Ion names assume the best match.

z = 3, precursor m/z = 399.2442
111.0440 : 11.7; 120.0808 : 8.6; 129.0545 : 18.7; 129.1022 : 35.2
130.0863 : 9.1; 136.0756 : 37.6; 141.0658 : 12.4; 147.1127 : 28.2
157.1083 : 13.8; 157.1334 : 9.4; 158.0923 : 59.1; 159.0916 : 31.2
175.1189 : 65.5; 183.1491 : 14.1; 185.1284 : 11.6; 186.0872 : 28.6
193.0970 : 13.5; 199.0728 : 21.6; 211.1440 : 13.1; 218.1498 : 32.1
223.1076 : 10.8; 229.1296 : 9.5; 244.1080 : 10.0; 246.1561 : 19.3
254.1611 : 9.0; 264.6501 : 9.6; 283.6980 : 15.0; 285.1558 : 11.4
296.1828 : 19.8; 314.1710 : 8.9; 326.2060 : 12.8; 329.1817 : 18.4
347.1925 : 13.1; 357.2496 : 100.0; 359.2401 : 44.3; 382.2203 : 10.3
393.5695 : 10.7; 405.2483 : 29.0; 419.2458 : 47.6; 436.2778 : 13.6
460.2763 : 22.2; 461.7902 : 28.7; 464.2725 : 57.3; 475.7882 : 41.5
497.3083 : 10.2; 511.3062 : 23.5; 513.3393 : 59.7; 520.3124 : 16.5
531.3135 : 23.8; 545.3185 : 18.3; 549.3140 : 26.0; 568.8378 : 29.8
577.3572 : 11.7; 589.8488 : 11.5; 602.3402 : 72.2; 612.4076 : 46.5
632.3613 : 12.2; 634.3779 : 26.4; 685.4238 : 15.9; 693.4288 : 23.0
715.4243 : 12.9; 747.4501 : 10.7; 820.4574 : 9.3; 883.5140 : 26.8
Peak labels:
  175.1189 y1 +R
  246.1561 y2 +A
  359.2401 y3 +L
  545.3185 y4 +W
  602.3402 y5 +G
  715.4243 y6 +L
  883.5140 y8 +PA
  520.3124 y9++ +R
  157.1083 b2++ +RR
  326.2060 b6++
  419.2458 b7++ +W
  475.7882 b8++ +L
  511.3062 b9++ +A
  158.0923 y1-NH3
  229.1296 y2-NH3
  264.6501 y4-NH3++
  296.1828 b2-NH3
  464.2725 b4-NH3
  577.3572 b5-NH3
  634.3779 b6-NH3
  820.4574 b7-NH3
  393.5695 precursor-NH3+++
  157.1334 AL-CO internal
  185.1284 AL internal
  244.1080 GW internal
  254.1611 RP internal
  159.0916 imm W
Proposed peptide: RRPALGWLAR
Estimated probability: 0.99
Modified residues: none
Mass error: +0.8 ppm
Intensity explained: 46%
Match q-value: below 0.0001

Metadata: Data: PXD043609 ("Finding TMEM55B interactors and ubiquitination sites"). Species of origin: Homo sapiens. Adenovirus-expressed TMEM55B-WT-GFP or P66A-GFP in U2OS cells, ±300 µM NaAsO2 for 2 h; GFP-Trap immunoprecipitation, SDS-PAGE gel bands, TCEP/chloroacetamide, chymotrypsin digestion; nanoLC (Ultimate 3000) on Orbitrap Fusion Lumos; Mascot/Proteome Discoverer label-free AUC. Sample conditions: strain: U2OS; material: cells; genotype: overexpression of TMEM55B-GFP; extract: GFP immunoprecipitation, gel bands. Instrument used: Orbitrap Fusion Lumos. Fragmentation used: HCD.